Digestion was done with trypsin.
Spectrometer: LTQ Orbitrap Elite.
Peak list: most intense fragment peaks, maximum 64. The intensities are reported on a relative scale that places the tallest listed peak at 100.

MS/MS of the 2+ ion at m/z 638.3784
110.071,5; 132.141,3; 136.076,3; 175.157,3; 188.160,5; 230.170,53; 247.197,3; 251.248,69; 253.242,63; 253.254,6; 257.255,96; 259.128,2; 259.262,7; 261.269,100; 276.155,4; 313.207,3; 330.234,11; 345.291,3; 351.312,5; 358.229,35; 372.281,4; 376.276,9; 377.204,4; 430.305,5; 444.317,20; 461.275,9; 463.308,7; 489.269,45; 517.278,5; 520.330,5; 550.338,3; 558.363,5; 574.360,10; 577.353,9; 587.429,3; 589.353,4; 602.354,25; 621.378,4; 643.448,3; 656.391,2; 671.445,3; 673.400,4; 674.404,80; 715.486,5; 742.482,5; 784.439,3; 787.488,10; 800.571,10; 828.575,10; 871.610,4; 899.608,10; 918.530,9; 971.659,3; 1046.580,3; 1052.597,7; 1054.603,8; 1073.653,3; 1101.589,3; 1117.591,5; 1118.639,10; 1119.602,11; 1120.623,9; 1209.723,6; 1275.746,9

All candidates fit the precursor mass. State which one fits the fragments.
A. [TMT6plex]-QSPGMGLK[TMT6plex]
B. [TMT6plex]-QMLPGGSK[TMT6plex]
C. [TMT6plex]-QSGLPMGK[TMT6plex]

B fits best.

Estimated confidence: 0.99
Annotation:
tag ion 230.170
a1 330.234
b1 358.229
y1 376.276
a2 461.275
y2 463.308
b2 489.269
y3 520.330
a3 574.360
y4 577.353
b3 602.354
y5-H2O 656.391
y5 674.404
y6 787.488
y7 918.530
prec 1275.746